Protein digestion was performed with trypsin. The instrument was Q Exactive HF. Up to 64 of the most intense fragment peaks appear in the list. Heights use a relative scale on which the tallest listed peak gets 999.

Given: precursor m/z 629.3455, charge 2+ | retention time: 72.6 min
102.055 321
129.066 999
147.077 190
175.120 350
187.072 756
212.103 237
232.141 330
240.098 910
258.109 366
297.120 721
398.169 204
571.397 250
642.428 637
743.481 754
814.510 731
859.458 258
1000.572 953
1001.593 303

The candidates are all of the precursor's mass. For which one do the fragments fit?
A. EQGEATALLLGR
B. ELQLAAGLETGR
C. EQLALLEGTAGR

A, sequence EQGEATALLLGR. Number of matched b and y ions: 8 for A, 2 for B and 4 for C.

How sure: 99%
What each peak is:
102.055	a1
175.120	y1
187.072	internal GE
232.141	y2
240.098	b2-H2O
258.109	b2
297.120	b3-H2O
571.397	y5
642.428	y6
743.481	y7
814.510	y8
1000.572	y10